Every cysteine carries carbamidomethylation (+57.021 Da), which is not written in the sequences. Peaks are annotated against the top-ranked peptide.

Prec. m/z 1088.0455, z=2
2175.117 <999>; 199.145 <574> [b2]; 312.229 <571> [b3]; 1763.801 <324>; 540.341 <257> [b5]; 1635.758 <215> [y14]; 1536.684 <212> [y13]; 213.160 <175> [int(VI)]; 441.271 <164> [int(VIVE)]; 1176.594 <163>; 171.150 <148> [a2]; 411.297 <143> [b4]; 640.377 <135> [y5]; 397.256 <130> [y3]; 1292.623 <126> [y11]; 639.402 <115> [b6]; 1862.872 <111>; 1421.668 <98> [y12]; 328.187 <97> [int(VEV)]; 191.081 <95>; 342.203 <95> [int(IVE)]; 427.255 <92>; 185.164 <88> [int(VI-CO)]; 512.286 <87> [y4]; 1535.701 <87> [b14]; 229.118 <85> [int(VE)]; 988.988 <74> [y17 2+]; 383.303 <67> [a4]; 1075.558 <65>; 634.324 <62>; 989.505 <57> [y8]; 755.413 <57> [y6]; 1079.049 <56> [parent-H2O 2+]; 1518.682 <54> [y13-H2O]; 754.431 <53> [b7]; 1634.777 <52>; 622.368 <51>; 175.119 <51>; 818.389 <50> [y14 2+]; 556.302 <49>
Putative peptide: VVIVEVDEDTSAYDKN[Deamidated]HIK
Match confidence: 0.99
Calculated monoisotopic mass: 2174.0743 Da; Precursor error: +1.0 ppm; Share of listed intensity explained: 66%; Bonds covered: 12 of 18; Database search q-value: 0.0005; Protein match: Sulfurtransferase (SRIMR7_16605, A0ABY3Z0J4); Residues: 22-40; Neutral mass: 2174.076 Da

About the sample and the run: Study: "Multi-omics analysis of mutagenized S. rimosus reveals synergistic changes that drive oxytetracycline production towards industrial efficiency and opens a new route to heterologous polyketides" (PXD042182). The sample material stems from Streptomyces rimosus subsp. rimosus. Sample details: material: cells. Enzyme used for proteolysis: trypsin. The spectra were recorded on Q Exactive HF. The peak lists were processed by MaxQuant, which moves fragments of known charge to their 1+ m/z.